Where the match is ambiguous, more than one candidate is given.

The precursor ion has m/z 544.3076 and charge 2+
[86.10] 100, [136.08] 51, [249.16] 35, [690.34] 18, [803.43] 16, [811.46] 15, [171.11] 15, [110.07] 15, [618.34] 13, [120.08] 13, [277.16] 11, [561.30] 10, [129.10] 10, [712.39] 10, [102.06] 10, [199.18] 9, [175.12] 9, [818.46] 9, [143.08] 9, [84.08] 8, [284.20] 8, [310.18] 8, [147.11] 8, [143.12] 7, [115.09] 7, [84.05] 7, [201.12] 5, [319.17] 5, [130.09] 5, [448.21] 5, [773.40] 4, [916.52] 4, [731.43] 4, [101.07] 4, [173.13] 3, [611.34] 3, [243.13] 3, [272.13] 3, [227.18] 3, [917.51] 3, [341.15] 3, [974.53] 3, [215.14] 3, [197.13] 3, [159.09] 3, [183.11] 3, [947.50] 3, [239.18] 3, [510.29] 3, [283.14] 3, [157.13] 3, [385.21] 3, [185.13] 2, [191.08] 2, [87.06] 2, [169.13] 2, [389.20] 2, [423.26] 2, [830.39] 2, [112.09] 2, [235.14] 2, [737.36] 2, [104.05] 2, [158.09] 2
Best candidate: LYVTTSLYK, 99%
Mods: none
Elemental formula: C52H82N10O15
Calculated mass: 1086.5961 Da
Mass error: +4.2 ppm
Explained intensity: 52%
Precursor neutral mass: 1086.601 Da
Order taken from the database: none
Fragment annotation:
[86.10] 100 imm L/I, [136.08] 51 imm Y, [249.16] 35 a2, [690.34] 18 none, [803.43] 16 none, [811.46] 15 y7, [171.11] 15 none, [110.07] 15 none, [618.34] 13 none, [120.08] 13 none, [277.16] 11 b2, [561.30] 10 none, [129.10] 10 y1-H2O, [712.39] 10 y6, [102.06] 10 none, [199.18] 9 none, [175.12] 9 none, [818.46] 9 none, [143.08] 9 none, [84.08] 8 imm K-NH3, [284.20] 8 none, [310.18] 8 y2, [147.11] 8 y1, [143.12] 7 none, [115.09] 7 none, [84.05] 7 none, [201.12] 5 internal-VT, [319.17] 5 none, [130.09] 5 y1-NH3, [448.21] 5 none, [773.40] 4 none, [916.52] 4 none, [731.43] 4 none, [101.07] 4 none, [173.13] 3 internal-VT-CO, [611.34] 3 y5, [243.13] 3 none, [272.13] 3 none, [227.18] 3 none, [917.51] 3 none, [341.15] 3 none, [974.53] 3 y8, [215.14] 3 none, [197.13] 3 none, [159.09] 3 none, [183.11] 3 internal-VT-H2O, [947.50] 3 none, [239.18] 3 none, [510.29] 3 y4, [283.14] 3 none, [157.13] 3 none, [385.21] 3 none, [185.13] 2 none, [191.08] 2 none, [87.06] 2 none, [169.13] 2 none, [389.20] 2 none, [423.26] 2 y3, [830.39] 2 none, [112.09] 2 none, [235.14] 2 none, [737.36] 2 none, [104.05] 2 none, [158.09] 2 none

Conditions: The enzyme used for digestion was trypsin. Fragment ions were generated by HCD.